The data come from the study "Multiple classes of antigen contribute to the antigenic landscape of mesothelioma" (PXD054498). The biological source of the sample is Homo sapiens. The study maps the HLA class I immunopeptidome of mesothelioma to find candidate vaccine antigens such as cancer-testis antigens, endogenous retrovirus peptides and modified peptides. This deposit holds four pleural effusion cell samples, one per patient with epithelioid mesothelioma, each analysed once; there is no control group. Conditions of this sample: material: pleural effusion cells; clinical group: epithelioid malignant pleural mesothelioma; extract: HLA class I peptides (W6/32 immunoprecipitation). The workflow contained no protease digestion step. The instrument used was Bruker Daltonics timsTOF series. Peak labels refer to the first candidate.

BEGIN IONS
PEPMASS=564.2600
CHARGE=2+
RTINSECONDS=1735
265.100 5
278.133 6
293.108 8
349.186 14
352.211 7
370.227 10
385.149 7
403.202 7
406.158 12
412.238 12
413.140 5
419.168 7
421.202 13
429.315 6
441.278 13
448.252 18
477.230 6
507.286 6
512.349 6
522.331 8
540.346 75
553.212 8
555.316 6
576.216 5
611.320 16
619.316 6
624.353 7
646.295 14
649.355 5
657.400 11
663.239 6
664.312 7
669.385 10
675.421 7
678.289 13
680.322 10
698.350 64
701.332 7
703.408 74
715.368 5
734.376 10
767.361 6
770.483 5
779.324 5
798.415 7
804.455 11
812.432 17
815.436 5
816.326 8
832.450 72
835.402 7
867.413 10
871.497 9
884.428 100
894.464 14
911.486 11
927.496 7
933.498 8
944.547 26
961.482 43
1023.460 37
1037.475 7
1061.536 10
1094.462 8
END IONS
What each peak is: {"349.186": "y3 +AKM", "448.252": "y4 +V", "611.320": "y5 +Y", "698.350": "y6 +S", "884.428": "y7 +W", "779.324": "b6", "680.322": "y6-H2O", "867.413": "y7-NH3", "413.140": "b3-NH3", "663.239": "b5-NH3", "421.202": "int(SYVA)"}
Suggested sequence: NEWSYVAKM (confidence 0.99)
Elemental formula: C51H74N12O15S
Matched intensity: 27%
Backbone bonds with an ion: 5 of 8
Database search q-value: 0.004
Source protein: Kelch-like protein 9 (KLHL9, Q9P2J3)
Position in protein: 424-432
Species: Homo sapiens
Precursor neutral mass: 1126.505 Da